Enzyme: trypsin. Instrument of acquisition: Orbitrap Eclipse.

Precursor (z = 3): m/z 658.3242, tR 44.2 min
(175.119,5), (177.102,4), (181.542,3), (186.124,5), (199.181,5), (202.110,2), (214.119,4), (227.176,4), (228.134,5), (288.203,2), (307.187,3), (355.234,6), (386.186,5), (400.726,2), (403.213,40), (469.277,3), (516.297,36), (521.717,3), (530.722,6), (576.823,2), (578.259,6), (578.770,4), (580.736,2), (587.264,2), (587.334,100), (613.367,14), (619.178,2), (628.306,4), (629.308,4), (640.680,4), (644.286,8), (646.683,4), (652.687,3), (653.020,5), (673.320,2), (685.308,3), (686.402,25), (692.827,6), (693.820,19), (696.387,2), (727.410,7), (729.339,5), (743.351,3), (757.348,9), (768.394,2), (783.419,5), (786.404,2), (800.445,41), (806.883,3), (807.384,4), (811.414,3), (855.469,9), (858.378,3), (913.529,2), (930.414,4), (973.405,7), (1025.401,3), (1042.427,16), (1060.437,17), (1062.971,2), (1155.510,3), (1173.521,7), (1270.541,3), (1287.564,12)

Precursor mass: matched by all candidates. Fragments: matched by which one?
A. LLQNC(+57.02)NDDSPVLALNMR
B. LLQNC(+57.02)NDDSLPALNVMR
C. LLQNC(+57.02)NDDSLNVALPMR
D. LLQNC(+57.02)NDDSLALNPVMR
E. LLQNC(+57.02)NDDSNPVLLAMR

C fits best.

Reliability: near certain, 99%
Fragment annotation: 175.119 y1; 186.124 int. NV-CO; 199.181 a2; 202.110 y3(2+); 214.119 int. NV; 227.176 b2; 228.134 int. LN; 355.234 b3; 386.186 y3-NH3; 400.726 y7(2+); 403.213 y3; 469.277 b4; 516.297 y4; 587.334 y5; 629.308 b5; 686.402 y6; 743.351 b6; 783.419 y7-NH3; 800.445 y7; 858.378 b7; 913.529 y8; 973.405 b8; 1042.427 b9-H2O; 1060.437 b9; 1155.510 b10-H2O; 1173.521 b10; 1270.541 b11-NH3; 1287.564 b11